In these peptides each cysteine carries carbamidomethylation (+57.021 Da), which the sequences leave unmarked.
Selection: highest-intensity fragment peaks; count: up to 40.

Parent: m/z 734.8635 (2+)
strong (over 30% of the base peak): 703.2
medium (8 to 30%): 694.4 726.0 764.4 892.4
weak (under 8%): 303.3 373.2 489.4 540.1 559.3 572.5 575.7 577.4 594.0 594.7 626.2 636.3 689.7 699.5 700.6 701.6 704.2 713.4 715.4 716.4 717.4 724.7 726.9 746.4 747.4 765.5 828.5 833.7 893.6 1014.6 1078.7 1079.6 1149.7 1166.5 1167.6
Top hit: AFTAWKQM(+15.99)GEQR
Confidence in the match: high
Could also be: -
Modifications: oxidation on M8; Elemental formula: C64H97N19O19S; Theoretical neutral mass: 1467.6929 Da; Precursor error: +13.3 ppm; Protein match: Purine nucleoside phosphorylase (Pnp, P23492); Position in protein: 174-185; Organism: Mus musculus; Order taken from the database: F2-A4, G9-E10, Q11-R12
Annotation:
- precursor-H2O++, 726.0
- y6, 764.4
- y7, 892.4
- y2, 303.3
- y8, 1078.7
- y5, 636.3
- b5, 577.4
- y6-NH3, 747.4
- y4, 489.4
- y6 isotope, 765.5
- y8++, 540.1
- y8 isotope, 1079.6
- b10, 1166.5
- b7, 833.7
- b5-H2O, 559.3
- y11++, 699.5
- y6-H2O, 746.4
- b4-H2O, 373.2

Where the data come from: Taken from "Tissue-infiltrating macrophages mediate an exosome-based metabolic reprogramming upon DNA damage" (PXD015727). The specimen is from Mus musculus. Sample details: run type: fraction series; material: bone marrow-derived macrophage conditioned medium; medium: serum-free medium; time: 24 hours culture; extract: SDS-PAGE gel slices, in-gel trypsin digest. Digest: trypsin. Data acquired on LTQ Orbitrap. Fragments were measured at unit resolution, so match them within 0.5 m/z.